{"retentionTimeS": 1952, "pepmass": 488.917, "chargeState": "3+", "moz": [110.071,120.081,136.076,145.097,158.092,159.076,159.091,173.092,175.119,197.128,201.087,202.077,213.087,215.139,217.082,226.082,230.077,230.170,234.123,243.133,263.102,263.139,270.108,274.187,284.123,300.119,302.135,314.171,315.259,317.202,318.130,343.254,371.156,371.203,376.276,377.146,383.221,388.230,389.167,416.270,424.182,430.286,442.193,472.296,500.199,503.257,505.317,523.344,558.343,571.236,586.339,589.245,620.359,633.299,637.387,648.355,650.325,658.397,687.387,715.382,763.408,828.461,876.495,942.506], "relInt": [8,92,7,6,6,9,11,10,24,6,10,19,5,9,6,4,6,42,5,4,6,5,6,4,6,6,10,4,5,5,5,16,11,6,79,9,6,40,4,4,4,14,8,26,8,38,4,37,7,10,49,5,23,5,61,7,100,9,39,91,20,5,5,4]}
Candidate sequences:
- ASETAELIFDNVR | 99%
PTMs: none
Calculated mass: 1463.7256 Da
Intensity explained: 39%
Backbone bonds with an ion: 9 of 12
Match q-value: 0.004
Precursor neutral mass: 1463.729 Da
Order not shown by the fragments: A1-S2, E3-T4, A5-E6
Marked peaks:
imm. F	120.081
y1-NH3	158.092
b2	159.076
y1	175.119
b3-H2O	270.108
y2	274.187
internal ETA-H2O	284.123
internal SET-H2O	300.119
internal ETA	302.135
internal AEL	314.171
internal SET	318.130
b4-H2O	371.156
y3-NH3	371.203
internal FDN	377.146
y3	388.230
b4	389.167
b5-H2O	442.193
y4	503.257
b6-H2O	571.236
b6	589.245
y5-NH3	633.299
y5	650.325
y6	763.408
y7	876.495

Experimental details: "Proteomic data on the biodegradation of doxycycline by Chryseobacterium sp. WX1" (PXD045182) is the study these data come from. Taxonomy: Chryseobacterium sp. P567. The sample: strain: WX1; material: cells; time: 24 h; medium: doxycycline degradation medium. Digestion: trypsin. Instrument and fragmentation method: Orbitrap Exploris 480, HCD.